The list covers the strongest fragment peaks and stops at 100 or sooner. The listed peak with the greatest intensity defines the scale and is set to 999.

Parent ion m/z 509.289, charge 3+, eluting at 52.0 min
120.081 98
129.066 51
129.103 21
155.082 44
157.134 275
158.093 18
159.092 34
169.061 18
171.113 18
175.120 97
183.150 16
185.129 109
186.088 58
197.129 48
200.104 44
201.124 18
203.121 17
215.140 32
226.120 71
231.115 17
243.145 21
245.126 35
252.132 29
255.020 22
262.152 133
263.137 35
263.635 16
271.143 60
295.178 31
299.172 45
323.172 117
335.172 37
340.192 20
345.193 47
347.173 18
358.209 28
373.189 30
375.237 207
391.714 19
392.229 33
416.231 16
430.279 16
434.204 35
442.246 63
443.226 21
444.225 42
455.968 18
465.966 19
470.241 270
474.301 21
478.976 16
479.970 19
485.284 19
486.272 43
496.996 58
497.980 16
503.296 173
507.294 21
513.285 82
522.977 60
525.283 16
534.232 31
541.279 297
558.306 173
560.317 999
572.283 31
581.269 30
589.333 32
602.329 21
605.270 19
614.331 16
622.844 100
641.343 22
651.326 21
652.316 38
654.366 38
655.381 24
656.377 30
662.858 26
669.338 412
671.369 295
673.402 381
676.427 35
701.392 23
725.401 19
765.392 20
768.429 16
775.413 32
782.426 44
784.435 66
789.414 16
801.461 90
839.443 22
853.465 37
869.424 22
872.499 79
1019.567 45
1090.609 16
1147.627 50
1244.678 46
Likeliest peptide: ALPPGAFAQLGQLSR
Confidence in the match: near certain
Other contenders: none
Bonds covered: 13 of 14 | Observed mass: 1524.845 Da
Fragment assignments:
120.081 → Imm-F
129.066 → GA internal
155.082 → PG internal
157.134 → a2
158.093 → y1-NH3
171.113 → LG internal
175.120 → y1
185.129 → b2
186.088 → GQ internal
200.104 → AQ internal
201.124 → LS internal
226.120 → PGA internal
243.145 → y4-H2O²⁺
245.126 → y2-NH3
262.152 → y2
299.172 → QLG internal
323.172 → PPGA internal
347.173 → FAQ internal
358.209 → y3-NH3
373.189 → PGAF internal
375.237 → y3
392.229 → y7-H2O²⁺
444.225 → PGAFA internal
470.241 → PPGAF internal
485.284 → y4-H2O
486.272 → y4-NH3
503.296 → y4
507.294 → b6
541.279 → PPGAFA internal
560.317 → y5
572.283 → PGAFAQ internal
614.331 → y12-NH3²⁺
622.844 → y12²⁺
654.366 → b7
656.377 → y6-NH3
662.858 → y13-NH3²⁺
671.369 → y13²⁺
673.402 → y6
725.401 → b8
784.435 → y7-NH3
801.461 → y7
853.465 → b9
872.499 → y8
1019.567 → y9
1090.609 → y10
1147.627 → y11
1244.678 → y12

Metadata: The sample is from Homo sapiens. Fragmentation: HCD.